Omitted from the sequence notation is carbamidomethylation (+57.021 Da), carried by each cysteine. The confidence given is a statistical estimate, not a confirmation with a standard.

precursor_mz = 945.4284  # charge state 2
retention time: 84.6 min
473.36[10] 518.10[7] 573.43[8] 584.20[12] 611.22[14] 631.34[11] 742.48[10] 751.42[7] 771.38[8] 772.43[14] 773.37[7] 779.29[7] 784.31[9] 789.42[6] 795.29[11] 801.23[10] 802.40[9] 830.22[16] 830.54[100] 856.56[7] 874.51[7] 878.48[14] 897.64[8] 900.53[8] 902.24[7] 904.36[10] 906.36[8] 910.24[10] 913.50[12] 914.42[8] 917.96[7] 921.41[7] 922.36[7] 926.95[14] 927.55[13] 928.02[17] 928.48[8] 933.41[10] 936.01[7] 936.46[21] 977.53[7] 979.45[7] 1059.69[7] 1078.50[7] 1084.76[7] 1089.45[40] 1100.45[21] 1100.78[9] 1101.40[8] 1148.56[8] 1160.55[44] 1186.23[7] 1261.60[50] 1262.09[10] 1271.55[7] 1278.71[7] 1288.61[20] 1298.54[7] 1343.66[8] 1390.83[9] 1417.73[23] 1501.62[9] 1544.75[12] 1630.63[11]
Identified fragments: 795.29 (y7) | 1089.45 (y9) | 1160.55 (y10) | 1288.61 (y11) | 1417.73 (y12) | 473.36 (b5) | 801.23 (b8) | 1343.66 (b12) | 1501.62 (b14) | 1271.55 (y11-NH3) | 584.20 (b6-H2O) | 784.31 (b8-NH3) | 1078.50 (b10-NH3) | 1630.63 (y14 or b15) | 936.46 (parent-H2O²⁺)
Ranked matches:
- SATNVEQAFM[Oxidation]TM[Oxidation]ASEIK, probability 0.99
Calculated monoisotopic mass: 1888.8547 Da
Error: -6.6 ppm
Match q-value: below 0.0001
Protein match: Uncharacterized protein (AB1Y20_015210, A0AB34JX60)
Organism: Prymnesium parvum
Precursor neutral mass: 1888.842 Da

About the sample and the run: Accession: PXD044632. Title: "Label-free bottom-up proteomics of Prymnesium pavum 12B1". The sample was prepared from Prymnesium parvum. The sample: strain: 12B1; material: lyophilized cell pellet; extract: tryptic peptides (urea/SDS lysate). Peptides were generated by digestion with trypsin. Data were collected with CID fragmentation on Orbitrap Fusion. Fragment m/z values are accurate only to about 0.5.